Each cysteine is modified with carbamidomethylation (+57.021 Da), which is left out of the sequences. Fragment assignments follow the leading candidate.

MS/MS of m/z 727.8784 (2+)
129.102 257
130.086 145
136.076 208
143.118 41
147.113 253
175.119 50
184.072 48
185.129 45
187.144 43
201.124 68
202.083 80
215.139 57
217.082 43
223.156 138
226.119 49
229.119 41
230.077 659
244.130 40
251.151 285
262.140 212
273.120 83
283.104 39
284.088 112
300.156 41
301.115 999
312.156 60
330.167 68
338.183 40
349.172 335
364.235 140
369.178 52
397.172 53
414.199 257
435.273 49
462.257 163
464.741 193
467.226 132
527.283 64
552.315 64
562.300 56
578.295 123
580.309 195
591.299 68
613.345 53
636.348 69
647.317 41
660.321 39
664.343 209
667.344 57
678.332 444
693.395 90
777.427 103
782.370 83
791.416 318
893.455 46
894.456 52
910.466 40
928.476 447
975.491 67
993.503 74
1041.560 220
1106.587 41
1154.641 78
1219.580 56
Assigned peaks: 301.115 (b3), 230.077 (b2), 928.476 (y8), 678.332 (y6), 349.172 (y3), 791.416 (y7), 251.151 (int(LH)), 414.199 (b4), 129.102 (y1-H2O), 147.113 (y1), 1041.560 (y9), 262.140 (y2), 664.343 (b6), 464.741 (y8++), 462.257 (y4), 130.086 (y1-NH3), 364.235 (int(LLH)), 223.156 (int(LH-CO)), 467.226 (int(HISE)), 284.088 (b3-NH3), 777.427 (b7), 273.120 (a3), 202.083 (a2), 1154.641 (y10), 993.503 (b9), 636.348 (a6), 591.299 (y5), 330.167 (int(ISE)), 201.124 (int(IS)), 975.491 (b9-H2O), 527.283 (b5), 312.156 (int(ISE-H2O)), 397.172 (b4-NH3), 613.345 (y11++), 435.273 (int(ALLH)), 185.129 (int(AL)), 217.082 (int(SE)), 300.156 (int(DAL)), 647.317 (b6-NH3), 1106.587 (b10), 338.183 (int(HIS)), 910.466 (y8-H2O), 244.130 (y2-H2O), 660.321 (y6-H2O), 283.104 (b3-H2O)
Possible identities:
1. NDALLHISEISDK | 0.99
Formula: C62H103N17O23; Calculated mass: 1453.7413 Da; Cleavages seen: 11 of 12; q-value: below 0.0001; Order taken from the database: N1-D2

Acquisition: Organism of origin: Fusobacterium nucleatum subsp. nucleatum ATCC 23726. Sample conditions: strain: ATCC 23726; material: cells; genome: NZ_CP028109.1. Protein digestion was performed with trypsin. Mass spectrometer Orbitrap Fusion, fragmentation HCD.